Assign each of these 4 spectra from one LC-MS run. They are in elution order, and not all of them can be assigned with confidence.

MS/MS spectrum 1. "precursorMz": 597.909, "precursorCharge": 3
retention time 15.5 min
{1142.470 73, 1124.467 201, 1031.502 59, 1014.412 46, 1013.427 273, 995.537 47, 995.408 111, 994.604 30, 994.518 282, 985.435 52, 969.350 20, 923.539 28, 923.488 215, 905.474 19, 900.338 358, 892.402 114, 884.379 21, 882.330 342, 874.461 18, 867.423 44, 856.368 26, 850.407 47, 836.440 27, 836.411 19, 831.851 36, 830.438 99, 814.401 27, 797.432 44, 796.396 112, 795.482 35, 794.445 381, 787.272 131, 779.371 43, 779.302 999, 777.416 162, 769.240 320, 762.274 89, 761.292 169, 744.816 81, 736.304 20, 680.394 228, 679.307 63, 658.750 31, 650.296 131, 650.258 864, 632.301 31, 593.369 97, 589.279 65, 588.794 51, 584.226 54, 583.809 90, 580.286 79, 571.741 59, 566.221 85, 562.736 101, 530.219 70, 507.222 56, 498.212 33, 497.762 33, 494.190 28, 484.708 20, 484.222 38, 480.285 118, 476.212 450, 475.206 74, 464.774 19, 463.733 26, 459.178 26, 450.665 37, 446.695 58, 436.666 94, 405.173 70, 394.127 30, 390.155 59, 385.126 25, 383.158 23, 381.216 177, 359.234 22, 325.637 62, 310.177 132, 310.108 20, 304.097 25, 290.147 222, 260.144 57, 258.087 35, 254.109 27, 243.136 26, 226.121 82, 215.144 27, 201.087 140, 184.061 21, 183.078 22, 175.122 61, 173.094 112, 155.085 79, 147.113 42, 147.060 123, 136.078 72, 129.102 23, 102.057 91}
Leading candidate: EC[+71.0371]C[+71.0371]HGDLLEC[+71.0371]ADDR, 90%
Marked peaks: a1 = 102.06 | y1 = 175.12 | LE internal = 243.14 | y2 = 290.15 | b2 = 304.10 | y5^2+ = 325.64 | b6-H2O^2+ = 385.13 | y6^2+ = 390.16 | b6^2+ = 394.13 | y3 = 405.17 | y7^2+ = 446.70 | b7^2+ = 450.67 | y4-NH3 = 459.18 | y4 = 476.21 | b8-H2O^2+ = 498.21 | b8^2+ = 507.22 | b9-H2O^2+ = 562.74 | b9^2+ = 571.74 | y5 = 650.26 | b10^2+ = 658.75 | y12-NH3^2+ = 736.30 | y12^2+ = 744.82 | y6-H2O = 761.29 | y6-NH3 = 762.27 | b6-H2O = 769.24 | y6 = 779.30 | y13^2+ = 831.85 | b7-H2O = 882.33 | b7 = 900.34 | b8-H2O = 995.41 | b8 = 1013.43 | b9-H2O = 1124.47 | b9 = 1142.47

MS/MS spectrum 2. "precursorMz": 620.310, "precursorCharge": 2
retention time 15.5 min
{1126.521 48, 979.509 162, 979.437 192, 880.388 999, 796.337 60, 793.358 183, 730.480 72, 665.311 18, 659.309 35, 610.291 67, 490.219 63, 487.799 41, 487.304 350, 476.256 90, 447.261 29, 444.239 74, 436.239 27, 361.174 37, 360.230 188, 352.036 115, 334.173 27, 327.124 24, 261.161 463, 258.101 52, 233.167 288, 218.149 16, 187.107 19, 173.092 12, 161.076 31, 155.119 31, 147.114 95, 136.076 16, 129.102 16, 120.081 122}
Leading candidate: LFVSGAC[+71.0371]DASAK, 90%
Marked peaks: imm(F) = 120.08 | y1-H2O = 129.10 | y1 = 147.11 | VS internal = 187.11 | y2 = 218.15 | a2 = 233.17 | b2 = 261.16 | b3 = 360.23 | b4 = 447.26 | y8 = 793.36 | y9 = 880.39 | y10 = 979.44 | y11 = 1126.52

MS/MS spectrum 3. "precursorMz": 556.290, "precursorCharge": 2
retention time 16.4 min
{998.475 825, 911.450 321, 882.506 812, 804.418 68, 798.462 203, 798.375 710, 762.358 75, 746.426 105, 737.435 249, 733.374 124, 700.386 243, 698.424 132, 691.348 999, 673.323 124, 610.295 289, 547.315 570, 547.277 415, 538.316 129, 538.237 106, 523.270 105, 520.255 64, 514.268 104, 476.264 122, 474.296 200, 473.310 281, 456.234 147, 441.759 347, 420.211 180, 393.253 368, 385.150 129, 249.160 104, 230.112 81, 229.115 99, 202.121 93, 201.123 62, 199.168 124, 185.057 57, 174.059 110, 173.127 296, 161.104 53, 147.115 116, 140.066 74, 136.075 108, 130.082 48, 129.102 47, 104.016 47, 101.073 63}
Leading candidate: ISISTSGGSFR, 70%; alternatively something unlisted, 30%
Marked peaks: a2 = 173.13 | b2 = 201.12 | y9^2+ = 456.23 | y5 = 523.27 | y6 = 610.30 | y8 = 798.38 | y9 = 911.45

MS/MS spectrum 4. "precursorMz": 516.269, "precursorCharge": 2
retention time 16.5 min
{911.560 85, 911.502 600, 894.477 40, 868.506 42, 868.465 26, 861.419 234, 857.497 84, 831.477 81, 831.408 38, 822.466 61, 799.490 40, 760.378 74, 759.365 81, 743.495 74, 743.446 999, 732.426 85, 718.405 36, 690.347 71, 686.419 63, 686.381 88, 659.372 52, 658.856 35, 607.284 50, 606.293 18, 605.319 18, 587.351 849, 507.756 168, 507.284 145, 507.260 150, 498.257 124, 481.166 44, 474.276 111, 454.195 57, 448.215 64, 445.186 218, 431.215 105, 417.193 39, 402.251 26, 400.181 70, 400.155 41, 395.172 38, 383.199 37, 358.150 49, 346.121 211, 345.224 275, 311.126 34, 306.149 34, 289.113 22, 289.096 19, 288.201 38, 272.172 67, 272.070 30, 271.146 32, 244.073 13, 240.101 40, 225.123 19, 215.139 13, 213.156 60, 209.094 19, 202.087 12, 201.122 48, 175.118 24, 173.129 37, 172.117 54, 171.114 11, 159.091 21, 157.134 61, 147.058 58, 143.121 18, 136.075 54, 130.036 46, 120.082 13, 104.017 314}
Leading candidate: C[+71.0371]NGVLEGIR, 90%
Marked peaks: a1 = 147.06 | GI internal = 171.11 | y1 = 175.12 | b2-NH3 = 272.07 | y2 = 288.20 | b2 = 289.10 | y3 = 345.22 | b3 = 346.12 | a4 = 417.19 | b4 = 445.19 | y4 = 474.28 | p-H2O^2+ = 507.26 | p-NH3^2+ = 507.76 | y5 = 587.35 | y6 = 686.42 | y7 = 743.45 | y8 = 857.50

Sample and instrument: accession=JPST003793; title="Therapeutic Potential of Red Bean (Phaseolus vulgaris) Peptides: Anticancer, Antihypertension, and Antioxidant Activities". Sampled organism(s): Homo sapiens. Cells lysed in 0.5% SDS, acetone-precipitated, reduced (DTT), alkylated (iodoacetamide), trypsin-digested in solution; nanoLC on Acclaim PepMap C18, 30 min 5–55% acetonitrile gradient, Bruker impact II Q-TOF, CaptiveSpray ESI, CID MS/MS. The sample: strain: SiHa (cervical carcinoma); material: cells; treatment: RB-8 peptide (LIIPATSTKFL); dose: 490.625 µg/mL; time: 24 h; medium: DMEM with 10% fetal bovine serum; method: nanoLC-Q-TOF shotgun proteomics. The enzyme used for digestion was trypsin.